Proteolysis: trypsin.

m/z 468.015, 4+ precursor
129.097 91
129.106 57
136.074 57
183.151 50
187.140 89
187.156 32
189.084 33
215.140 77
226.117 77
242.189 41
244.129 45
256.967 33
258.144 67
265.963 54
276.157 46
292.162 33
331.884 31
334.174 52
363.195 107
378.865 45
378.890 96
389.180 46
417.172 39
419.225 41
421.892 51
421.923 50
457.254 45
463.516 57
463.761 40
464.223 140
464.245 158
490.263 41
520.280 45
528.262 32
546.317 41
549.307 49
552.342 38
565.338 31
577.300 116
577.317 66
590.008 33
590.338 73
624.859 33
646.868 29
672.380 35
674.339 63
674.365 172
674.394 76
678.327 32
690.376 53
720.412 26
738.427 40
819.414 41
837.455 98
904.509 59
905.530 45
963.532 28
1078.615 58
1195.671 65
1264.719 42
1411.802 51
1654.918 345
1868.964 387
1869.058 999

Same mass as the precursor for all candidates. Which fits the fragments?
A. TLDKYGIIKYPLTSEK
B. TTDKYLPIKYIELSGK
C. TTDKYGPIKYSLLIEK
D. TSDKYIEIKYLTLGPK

A fits best.

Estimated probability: 99%
Fragment annotation:
y14: 1654.918
y6: 674.365
b2: 215.140
y2-H2O: 258.144
y5: 577.317
b10: 1195.671
b8: 904.509
y9: 1078.615
imm. Y: 136.074
precursor-H2O⁴⁺: 463.516
y12: 1411.802
y2: 276.157
internal-LDKY: 520.280
y7²⁺: 419.225
y7-H2O: 819.414
precursor-NH3⁴⁺: 463.761
y15³⁺: 590.008
y11²⁺: 624.859
b11²⁺: 646.868